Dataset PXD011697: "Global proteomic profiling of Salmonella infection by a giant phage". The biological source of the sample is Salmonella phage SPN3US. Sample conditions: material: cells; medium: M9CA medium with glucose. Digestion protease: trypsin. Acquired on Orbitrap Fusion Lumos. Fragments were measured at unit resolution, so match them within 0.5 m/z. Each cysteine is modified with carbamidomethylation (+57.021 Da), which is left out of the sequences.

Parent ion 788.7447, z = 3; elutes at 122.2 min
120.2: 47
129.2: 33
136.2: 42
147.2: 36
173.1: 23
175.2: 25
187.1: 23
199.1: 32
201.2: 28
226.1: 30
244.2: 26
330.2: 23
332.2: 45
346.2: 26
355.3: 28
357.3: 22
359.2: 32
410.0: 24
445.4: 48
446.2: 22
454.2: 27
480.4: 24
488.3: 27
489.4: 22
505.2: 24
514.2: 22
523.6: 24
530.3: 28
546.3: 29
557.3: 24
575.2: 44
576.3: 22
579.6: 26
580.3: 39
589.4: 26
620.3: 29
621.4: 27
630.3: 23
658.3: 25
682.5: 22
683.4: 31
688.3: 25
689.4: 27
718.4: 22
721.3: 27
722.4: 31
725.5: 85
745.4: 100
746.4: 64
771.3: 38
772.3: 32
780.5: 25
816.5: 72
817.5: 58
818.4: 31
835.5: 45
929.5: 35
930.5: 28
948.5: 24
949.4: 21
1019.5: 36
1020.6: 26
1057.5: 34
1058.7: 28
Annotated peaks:
147.2 y1 +K
359.2 y3 +LV
488.3 y4 +E
575.2 y5 +S
688.3 y6 +I
745.4 y7 +G
816.5 y8 +A
929.5 y9 +I
1057.5 y11 +GA
199.1 b2 +VV
346.2 b3 +M(ox)
718.4 b14^2
557.3 y5-18
546.3 a5
576.3 y5+i
1058.7 y11+i
Candidate sequences: {"VVM(ox)MPLDASSLM(ox)GAIAGISELVK": "35%", "VVMM(ox)PLDASSLM(ox)GAIAGISELVK": "35%", "VVM(ox)M(ox)PLDASSLMGAIAGISELVK": "25%"}
The fragments leave the site open.